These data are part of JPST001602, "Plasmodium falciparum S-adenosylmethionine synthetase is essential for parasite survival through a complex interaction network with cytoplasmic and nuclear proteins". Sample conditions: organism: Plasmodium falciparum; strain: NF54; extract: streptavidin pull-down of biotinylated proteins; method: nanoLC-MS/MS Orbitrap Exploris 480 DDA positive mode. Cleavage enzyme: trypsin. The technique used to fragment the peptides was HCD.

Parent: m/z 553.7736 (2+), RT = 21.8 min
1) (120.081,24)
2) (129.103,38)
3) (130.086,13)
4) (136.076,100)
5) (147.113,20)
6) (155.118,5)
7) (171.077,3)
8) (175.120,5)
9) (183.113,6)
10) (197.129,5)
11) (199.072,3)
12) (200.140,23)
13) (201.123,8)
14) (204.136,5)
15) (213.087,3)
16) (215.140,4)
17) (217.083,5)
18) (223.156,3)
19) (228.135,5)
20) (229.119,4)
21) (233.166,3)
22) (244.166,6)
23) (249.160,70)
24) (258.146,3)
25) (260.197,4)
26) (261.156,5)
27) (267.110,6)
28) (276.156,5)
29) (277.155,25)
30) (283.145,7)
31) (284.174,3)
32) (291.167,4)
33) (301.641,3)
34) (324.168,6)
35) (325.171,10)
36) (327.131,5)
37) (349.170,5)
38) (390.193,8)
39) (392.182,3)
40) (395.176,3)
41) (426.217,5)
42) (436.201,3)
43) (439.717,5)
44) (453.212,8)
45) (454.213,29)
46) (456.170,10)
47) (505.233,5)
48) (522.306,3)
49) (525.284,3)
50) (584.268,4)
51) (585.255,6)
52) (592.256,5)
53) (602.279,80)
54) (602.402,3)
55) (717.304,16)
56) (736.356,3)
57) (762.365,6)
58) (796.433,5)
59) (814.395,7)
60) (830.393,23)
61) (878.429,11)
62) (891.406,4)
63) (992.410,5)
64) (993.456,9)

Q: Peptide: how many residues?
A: The peptide has 9 residues.

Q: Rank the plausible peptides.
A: LYIDPDNEK, probability 0.99

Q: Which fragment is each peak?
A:
129.103 y1-H2O
130.086 y1-NH3
136.076 imm Y
147.113 y1
201.123 ID-CO internal
213.087 DP internal
229.119 ID internal
249.160 a2
258.146 y2-H2O
276.156 y2
277.155 b2
301.641 y5++
327.131 PDN internal
390.193 y3
392.182 YID internal
456.170 PDNE internal
505.233 y4
584.268 y5-H2O
585.255 y5-NH3
602.279 y5
717.304 y6
830.393 y7
993.456 y8

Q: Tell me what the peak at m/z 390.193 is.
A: The ion observed at m/z 390.193 is y3. It represents the last 3 residues (NEK), charge 1+.

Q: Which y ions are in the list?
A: y1, y2, y3, y4, y5, y6, y7 and y8.

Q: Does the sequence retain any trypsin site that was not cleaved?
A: Zero.

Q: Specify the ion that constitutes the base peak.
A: The peak at m/z 136.076 is imm Y: the immonium ion of tyrosine.